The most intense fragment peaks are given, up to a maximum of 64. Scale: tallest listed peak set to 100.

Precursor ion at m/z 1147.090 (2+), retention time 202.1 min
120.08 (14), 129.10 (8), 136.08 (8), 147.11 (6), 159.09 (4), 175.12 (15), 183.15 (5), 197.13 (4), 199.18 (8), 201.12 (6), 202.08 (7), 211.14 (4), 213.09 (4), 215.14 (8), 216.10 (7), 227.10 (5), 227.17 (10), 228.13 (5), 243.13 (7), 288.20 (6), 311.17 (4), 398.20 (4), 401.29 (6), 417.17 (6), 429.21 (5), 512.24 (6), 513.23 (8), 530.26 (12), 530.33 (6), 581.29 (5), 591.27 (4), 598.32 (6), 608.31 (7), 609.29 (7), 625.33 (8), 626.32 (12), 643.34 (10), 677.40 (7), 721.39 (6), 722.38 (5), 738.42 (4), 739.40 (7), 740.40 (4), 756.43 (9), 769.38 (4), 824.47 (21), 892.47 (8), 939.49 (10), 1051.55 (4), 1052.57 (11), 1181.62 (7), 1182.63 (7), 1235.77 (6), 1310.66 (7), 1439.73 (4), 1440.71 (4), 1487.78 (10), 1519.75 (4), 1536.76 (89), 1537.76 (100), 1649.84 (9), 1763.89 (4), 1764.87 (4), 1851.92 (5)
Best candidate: ILTNSNLPEEELDFFEILR selected as M+1
Estimated confidence: probable, 90%
Next best: none found
Modifications: none
Formula: C104H162N24O34
Backbone bonds with an ion: 14 of 18
Source protein: CCR4-NOT transcription complex subunit 7 (CNOT7, Q9UIV1)
Residues: 168-186
Taxon: Homo sapiens
Fragment assignments: 175.12 is y1, 288.20 is y2, 401.29 is y3, 530.33 is y4, 677.40 is y5, 824.47 is y6, 939.49 is y7, 1052.57 is y8, 1181.62 is y9, 1310.66 is y10, 1536.76 is y12, 1649.84 is y13, 1763.89 is y14, 227.17 is b2, 643.34 is b6, 756.43 is b7, 625.33 is b6-H2O, 626.32 is b6-NH3, 738.42 is b7-H2O, 739.40 is b7-NH3, 199.18 is a2, 183.15 is int(LP-CO), 197.13 is int(LT-H2O), 202.08 is int(NS), 211.14 is int(LP), 215.14 is int(LT), 216.10 is int(TN), 227.10 is int(PE), 228.13 is int(NL), 243.13 is int(EL), 417.17 is int(TNSN), 429.21 is int(NSNL), 120.08 is immonium F, 1182.63 is y9 isotope, 1537.76 is y12 isotope

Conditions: The origin of the sample is Homo sapiens. The sample: run type: fraction series; strain: HEK293; material: cells; dose: 250 µg peptide; fraction: 02. Peptides were generated by digestion with trypsin. Peptide fragmentation: HCD.